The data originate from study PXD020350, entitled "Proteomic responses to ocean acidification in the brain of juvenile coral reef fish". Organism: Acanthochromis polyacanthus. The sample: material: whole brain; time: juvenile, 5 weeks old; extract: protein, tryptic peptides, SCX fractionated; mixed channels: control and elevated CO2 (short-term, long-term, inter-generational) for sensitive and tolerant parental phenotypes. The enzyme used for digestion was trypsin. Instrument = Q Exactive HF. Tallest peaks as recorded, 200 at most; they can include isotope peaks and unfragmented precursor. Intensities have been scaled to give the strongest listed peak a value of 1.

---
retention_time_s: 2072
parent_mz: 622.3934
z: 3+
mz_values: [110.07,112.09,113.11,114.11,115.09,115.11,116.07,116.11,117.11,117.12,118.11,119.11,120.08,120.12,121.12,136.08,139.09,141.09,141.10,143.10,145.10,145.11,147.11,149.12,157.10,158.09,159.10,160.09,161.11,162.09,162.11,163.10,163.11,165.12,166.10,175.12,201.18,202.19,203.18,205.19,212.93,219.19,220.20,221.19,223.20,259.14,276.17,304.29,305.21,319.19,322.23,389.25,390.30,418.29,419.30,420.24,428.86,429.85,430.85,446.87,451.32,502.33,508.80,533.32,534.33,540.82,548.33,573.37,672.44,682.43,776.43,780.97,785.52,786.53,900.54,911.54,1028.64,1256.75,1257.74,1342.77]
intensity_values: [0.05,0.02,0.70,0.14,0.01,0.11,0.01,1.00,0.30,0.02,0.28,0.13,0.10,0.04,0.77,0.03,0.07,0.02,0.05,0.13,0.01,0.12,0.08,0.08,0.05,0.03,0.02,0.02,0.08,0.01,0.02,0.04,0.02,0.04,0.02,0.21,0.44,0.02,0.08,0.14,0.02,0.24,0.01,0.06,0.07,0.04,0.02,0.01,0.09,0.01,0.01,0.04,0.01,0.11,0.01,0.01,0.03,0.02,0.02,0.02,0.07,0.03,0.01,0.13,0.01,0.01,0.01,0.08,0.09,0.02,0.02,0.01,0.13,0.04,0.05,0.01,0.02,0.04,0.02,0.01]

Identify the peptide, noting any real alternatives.
1. [+304.2054]-LDK[+304.2054]DIVALLTR (99%)

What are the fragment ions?
immonium R-NH3 at 112.09 | tag reporter at 113.11 | tag reporter at 114.11 | tag reporter at 115.11 | tag reporter at 116.11 | tag reporter at 117.11 | tag reporter at 118.11 | tag reporter at 119.11 | tag reporter at 120.12 | tag reporter at 121.12 | y1-NH3 at 158.09 | y1 at 175.12 | y2-NH3 at 259.14 | y2 at 276.17 | y3 at 389.25 | a1 at 390.30 | b1 at 418.29 | b1 isotope at 419.30 | y4 at 502.33 | b2 at 533.32 | b2 isotope at 534.33 | b4^2+ at 540.82 | y5 at 573.37 | y6 at 672.44 | b7^2+ at 682.43 | y7 at 785.52 | y7 isotope at 786.53 | y8 at 900.54